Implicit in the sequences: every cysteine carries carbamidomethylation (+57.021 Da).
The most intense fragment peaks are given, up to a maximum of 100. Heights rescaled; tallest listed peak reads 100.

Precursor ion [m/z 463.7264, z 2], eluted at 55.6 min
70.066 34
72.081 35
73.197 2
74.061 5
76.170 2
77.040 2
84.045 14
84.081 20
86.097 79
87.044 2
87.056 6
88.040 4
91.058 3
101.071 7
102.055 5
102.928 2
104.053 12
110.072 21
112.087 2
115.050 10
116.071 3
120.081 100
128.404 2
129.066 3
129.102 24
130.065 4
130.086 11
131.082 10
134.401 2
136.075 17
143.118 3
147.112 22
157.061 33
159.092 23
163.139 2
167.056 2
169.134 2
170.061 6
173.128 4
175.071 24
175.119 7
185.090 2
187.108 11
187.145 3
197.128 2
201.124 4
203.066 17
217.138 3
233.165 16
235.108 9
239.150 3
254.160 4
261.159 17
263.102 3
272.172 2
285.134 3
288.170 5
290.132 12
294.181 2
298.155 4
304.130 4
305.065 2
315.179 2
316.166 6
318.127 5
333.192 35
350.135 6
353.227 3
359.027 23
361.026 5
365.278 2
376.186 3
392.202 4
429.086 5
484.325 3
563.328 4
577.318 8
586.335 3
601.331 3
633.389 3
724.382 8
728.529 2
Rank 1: SDFLMWK, probability 0.95
Molecular formula: C44H63N9O11S
Monoisotopic mass: 925.4368 Da
Precursor error: +1.6 ppm
Intensity explained: 56%
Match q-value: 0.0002
Observed mass: 925.438 Da
Residues the ladder does not order: S1-D2, L4-M5
Ion assignments:
imm(F): 120.081
imm(L/I): 86.097
y2: 333.192
a2: 175.071
y1-H2O: 129.102
imm(W): 159.092
y1: 147.112
imm(K-NH3): 84.081
b2: 203.066
FL internal: 261.159
FL-CO internal: 233.165
MW-CO internal: 290.132
imm(M): 104.053
y1-NH3: 130.086
DF-CO internal: 235.108
y5: 724.382
y4: 577.318
y2-NH3: 316.166
b3: 350.135
MW internal: 318.127
FLM internal: 392.202
imm(D): 88.040
DF internal: 263.102
DFL internal: 376.186
y2-H2O: 315.179

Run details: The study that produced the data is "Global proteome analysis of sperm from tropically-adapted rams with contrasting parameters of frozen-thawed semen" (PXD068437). Origin (species): Ovis aries. Sample details: strain: hair sheep. Protease for the digest: trypsin. Analysis was carried out on Q Exactive Plus.